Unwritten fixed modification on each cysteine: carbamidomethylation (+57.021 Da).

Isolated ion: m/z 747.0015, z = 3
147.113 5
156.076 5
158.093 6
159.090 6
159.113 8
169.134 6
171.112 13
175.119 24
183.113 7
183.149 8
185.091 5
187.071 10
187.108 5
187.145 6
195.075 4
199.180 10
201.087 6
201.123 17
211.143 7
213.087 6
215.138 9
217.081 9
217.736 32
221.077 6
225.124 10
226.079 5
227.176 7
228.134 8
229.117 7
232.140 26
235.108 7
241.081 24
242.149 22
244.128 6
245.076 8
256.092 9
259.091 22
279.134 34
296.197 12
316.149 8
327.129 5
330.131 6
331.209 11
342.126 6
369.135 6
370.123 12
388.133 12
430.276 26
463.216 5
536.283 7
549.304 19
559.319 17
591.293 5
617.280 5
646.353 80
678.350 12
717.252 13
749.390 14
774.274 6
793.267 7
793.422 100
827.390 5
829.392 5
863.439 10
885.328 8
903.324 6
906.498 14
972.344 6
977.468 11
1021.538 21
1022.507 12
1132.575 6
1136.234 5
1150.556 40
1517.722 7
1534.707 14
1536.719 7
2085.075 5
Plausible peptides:
#1 EEEEEAGESVEDIFSEVVGR (secure, 99%)
Calculated monoisotopic mass: 2237.9812 Da
Mass error: +0.7 ppm
Matched intensity: 58%
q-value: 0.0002
Protein's organism: Homo sapiens
Stretches of unproven order: E4-A6, S9-V10
Ion assignments: y1 (175.119), y2 (232.140), y3 (331.209), y4 (430.276), y5 (559.319), y6 (646.353), y7 (793.422), y8 (906.498), y9 (1021.538), y10 (1150.556), b2 (259.091), b3 (388.133), b6 (717.252), b7 (774.274), b8 (903.324), y1-NH3 (158.093), y10-H2O (1132.575), b2-H2O (241.081), b3-H2O (370.123), b8-H2O (885.328), b9-H2O (972.344), internal SV-CO (159.113), internal GE (187.071), internal SV (187.108), internal EA (201.087), internal VE-CO (201.123), internal ES (217.081), internal VE (229.117), internal FS (235.108), internal ED (245.076), internal ESV (316.149), internal EEA (330.131), internal DIFS (463.216)

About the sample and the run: Species sampled: Homo sapiens. The study tests a T2A self-cleaving peptide and a non-cleavable mutant as matched controls for TurboID proximity labeling, so that the protein of interest is present in both experimental and control setups. It is applied to find interactors of the glucocorticoid receptor and the SARS-CoV-2 nucleocapsid and NSP7 proteins in doxycycline-inducible human cells. The sample: material: cells; extract: streptavidin pull-down of biotinylated proteins. Enzymatic digestion was performed using trypsin. Spectrometer: Q Exactive HF. Charge deconvolution was applied to those fragments whose charge was readable.